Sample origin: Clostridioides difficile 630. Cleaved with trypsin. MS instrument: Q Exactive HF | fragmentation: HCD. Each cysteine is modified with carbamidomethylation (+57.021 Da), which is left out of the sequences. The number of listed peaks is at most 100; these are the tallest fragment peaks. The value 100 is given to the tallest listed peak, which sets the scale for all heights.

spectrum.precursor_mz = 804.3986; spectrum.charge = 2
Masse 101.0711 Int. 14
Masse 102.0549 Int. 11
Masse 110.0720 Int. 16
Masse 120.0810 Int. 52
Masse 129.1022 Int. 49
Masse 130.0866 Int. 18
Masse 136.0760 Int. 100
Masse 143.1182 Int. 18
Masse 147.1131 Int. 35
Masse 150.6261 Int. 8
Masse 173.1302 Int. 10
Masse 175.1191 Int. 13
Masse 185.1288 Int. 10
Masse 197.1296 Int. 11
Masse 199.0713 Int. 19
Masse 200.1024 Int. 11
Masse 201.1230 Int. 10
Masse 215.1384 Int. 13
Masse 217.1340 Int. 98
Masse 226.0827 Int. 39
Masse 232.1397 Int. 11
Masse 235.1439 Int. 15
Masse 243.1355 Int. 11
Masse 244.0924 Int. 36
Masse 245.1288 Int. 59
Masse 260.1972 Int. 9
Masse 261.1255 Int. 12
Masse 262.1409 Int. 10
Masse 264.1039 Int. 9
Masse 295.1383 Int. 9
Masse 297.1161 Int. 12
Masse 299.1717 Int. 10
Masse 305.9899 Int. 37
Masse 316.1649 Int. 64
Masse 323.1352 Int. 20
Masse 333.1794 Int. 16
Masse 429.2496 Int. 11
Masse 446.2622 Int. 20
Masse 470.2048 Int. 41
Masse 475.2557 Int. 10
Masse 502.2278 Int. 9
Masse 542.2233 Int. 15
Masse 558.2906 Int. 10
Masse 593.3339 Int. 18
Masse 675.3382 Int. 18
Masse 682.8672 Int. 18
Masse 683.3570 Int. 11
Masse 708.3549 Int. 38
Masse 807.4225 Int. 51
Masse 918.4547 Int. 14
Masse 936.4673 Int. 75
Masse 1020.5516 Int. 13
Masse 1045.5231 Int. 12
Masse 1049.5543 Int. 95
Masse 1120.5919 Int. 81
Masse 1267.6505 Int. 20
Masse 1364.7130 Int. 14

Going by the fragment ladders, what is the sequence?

The precursor is at m/z 804.3986, its charge is 2+, and its neutral mass is 1606.783 Da.

With water plus a proton (19.018) as the starting point, the y ladder from the C-terminus reads:
y1 147.1131: +128.0953 = K
y2 262.1409: +115.0278 = D
y3 333.1794: +71.0385 = A
y4 446.2622: +113.0828 = L/I
y5 593.3339: +147.0717 = F
y6 708.3549: +115.0210 = D
y7 807.4225: +99.0676 = V
y8 936.4673: +129.0448 = E
y9 1049.5543: +113.0870 = L/I
y10 1120.5919: +71.0376 = A
y11 1267.6505: +147.0586 = F
y12 1364.7130: +97.0625 = P
Step from the final y ion to the whole peptide (MH+): 243.08 = a gap (could be D + Q, or E + N, in either order)

Together the steps give (243.08 Da)PFALEVDFLADK, with each open stretch written as its mass. Mass does not tell L from I, so L stands for either.

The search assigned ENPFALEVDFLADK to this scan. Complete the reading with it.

Gap 243.08 -> EN (243.086)
Its calculated mass is 1606.788 Da, and the precursor gives 1606.783.

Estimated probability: 0.99
Ion assignments: 102.0549 -> a1, 120.0810 -> F immonium, 129.1022 -> y1-H2O, 130.0866 -> y1-NH3, 147.1131 -> y1, 185.1288 -> internal AL, 215.1384 -> internal LE-CO, 217.1340 -> internal PF-CO, 226.0827 -> b2-H2O, 243.1355 -> internal LE, 244.0924 -> b2, 245.1288 -> internal PF, 262.1409 -> y2, 316.1649 -> internal PFA, 323.1352 -> b3-H2O, 333.1794 -> y3, 429.2496 -> internal PFAL, 446.2622 -> y4, 470.2048 -> b4-H2O, 475.2557 -> internal VDFL, 542.2233 -> b5-NH3, 558.2906 -> internal PFALE, 593.3339 -> y5, 682.8672 -> y12++, 708.3549 -> y6, 807.4225 -> y7, 918.4547 -> y8-H2O, 936.4673 -> y8, 1049.5543 -> y9, 1120.5919 -> y10, 1267.6505 -> y11, 1364.7130 -> y12